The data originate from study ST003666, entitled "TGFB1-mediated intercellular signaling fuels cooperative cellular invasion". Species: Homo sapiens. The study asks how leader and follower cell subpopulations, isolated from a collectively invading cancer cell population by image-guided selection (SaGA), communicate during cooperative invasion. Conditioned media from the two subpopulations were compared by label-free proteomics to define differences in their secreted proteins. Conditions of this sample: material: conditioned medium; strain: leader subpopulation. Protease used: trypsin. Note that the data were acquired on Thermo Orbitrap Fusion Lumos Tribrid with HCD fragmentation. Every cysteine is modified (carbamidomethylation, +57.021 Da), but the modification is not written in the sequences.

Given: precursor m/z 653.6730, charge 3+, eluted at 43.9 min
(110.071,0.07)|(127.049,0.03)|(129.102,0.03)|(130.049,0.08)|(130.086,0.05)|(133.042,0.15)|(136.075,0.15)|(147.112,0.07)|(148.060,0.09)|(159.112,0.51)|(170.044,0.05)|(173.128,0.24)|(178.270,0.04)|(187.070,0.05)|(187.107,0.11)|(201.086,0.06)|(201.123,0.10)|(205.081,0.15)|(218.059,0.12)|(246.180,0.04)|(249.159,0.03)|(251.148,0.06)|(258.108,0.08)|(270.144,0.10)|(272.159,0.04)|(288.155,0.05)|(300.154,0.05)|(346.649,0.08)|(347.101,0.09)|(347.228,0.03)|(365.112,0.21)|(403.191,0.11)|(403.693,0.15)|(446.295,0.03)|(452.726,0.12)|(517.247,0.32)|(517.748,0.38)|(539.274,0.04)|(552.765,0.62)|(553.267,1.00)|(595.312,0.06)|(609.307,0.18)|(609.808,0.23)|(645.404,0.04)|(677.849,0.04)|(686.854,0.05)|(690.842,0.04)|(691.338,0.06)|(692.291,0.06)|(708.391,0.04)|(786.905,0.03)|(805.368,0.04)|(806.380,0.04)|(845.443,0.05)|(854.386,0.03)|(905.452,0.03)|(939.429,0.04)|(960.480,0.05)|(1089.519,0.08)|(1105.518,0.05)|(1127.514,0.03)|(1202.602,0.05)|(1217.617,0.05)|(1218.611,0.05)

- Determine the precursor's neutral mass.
  The calculation (m/z − 1.00728) × 3 returns 1957.997 Da.

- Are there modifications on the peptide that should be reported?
  No, none to report.

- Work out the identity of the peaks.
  {"110.071": "imm H", "129.102": "y1-H2O", "130.086": "y1-NH3", "147.112": "y1", "159.112": "a2", "187.107": "b2", "246.180": "y2", "258.108": "internal AEG", "270.144": "b3-H2O", "272.159": "y5-H2O^2+", "288.155": "b3", "300.154": "internal VAE", "347.228": "y3", "446.295": "y4", "677.849": "y12-H2O^2+", "686.854": "y12^2+", "690.842": "b13-H2O^2+", "691.338": "b13-H2O^2+ iso1", "708.391": "y6", "786.905": "y14^2+", "845.443": "y7", "960.480": "y8", "1089.519": "y9", "1202.602": "y10"}

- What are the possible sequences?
  SVTVAEGLIEDHFDVTVK
ID confidence: confident
Next best: none in contention

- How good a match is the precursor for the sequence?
  By calculation the m/z is 653.6738, which means an error of -1.3 ppm.

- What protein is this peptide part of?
  Endoplasmic reticulum aminopeptidase 1 (ERAP1, Q9NZ08), residues 224 to 241.

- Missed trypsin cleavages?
  Zero missed sites.